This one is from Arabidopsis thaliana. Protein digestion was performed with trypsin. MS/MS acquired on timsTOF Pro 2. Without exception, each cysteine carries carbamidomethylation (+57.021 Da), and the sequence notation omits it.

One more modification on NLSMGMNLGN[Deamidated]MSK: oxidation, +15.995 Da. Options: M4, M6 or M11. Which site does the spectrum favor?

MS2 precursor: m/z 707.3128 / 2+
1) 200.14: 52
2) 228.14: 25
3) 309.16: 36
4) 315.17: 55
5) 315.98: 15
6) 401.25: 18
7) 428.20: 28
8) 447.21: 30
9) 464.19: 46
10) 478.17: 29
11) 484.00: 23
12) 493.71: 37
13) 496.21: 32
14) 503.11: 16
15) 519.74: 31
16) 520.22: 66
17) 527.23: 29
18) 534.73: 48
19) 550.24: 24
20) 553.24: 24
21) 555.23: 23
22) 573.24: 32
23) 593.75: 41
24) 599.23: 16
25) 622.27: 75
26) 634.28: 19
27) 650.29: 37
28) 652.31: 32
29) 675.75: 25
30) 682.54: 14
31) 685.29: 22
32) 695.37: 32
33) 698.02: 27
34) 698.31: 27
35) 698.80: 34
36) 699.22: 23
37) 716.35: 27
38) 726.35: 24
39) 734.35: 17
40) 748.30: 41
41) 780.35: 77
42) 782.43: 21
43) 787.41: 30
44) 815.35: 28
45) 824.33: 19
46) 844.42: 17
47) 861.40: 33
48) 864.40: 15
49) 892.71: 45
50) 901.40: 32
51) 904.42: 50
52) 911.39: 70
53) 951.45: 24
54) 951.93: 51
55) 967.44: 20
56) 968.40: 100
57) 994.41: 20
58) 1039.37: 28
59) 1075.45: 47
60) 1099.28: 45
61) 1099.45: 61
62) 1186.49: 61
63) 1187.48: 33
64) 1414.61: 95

The modification sits at M11, so the peptide is NLSMGMNLGN[Deamidated]M[Oxidation]SK. It is M11, and not M6, that fits b7 at 748.30, y7 at 780.35 and b8 at 861.40. The assignment to M11 agrees with y7 at 780.35, y8 at 911.39 and y9 at 968.40, while the assignment to M4 does not.

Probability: 0.95
Annotated peaks: y4 496.21, y5 553.24, y7 780.35, y8 911.39, y9 968.40, y10 1099.45, y10²⁺ 550.24, y11 1186.49, y11²⁺ 593.75, y12²⁺ 650.29, b3 315.17, b6 634.28, b7 748.30, b8 861.40, y7-CH4SO 716.35, y9-CH4SO 904.42, b4-H2O 428.20, b9-NH3 901.40, a2 200.14, p-H2O²⁺ 698.31, p-NH3²⁺ 698.80